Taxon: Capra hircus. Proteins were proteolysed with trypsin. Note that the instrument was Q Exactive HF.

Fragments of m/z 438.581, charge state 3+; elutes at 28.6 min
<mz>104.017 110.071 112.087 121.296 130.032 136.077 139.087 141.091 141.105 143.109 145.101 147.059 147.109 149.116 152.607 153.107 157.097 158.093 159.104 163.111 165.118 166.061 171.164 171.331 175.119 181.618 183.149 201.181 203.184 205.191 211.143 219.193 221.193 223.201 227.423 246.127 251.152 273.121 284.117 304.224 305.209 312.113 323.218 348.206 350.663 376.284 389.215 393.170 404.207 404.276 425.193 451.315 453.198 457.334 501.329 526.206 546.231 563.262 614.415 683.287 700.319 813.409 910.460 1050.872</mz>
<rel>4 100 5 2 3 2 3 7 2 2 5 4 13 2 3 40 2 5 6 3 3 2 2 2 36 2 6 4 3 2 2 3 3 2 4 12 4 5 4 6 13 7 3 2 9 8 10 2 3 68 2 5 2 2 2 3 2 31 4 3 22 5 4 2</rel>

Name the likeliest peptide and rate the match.
[iTRAQ8plex]-VPLHC[Propionamide]VDR
Conf.: 90%

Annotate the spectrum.
imm. H at 110.071; imm. R-NH3 at 112.087; y1-NH3 at 158.093; y1 at 175.119; int PL-CO at 183.149; int PL at 211.143; int LH at 251.152; y2-NH3 at 273.121; int HC[Propionamide]-CO at 284.117; int HC[Propionamide] at 312.113; y5++ at 350.663; a1 at 376.284; y3 at 389.215; b1 at 404.276; int LHC[Propionamide] at 425.193; b2 at 501.329; int HC[Propionamide]VD at 526.206; y4-NH3 at 546.231; y4 at 563.262; b3 at 614.415; y5-NH3 at 683.287; y5 at 700.319; y6 at 813.409; y7 at 910.460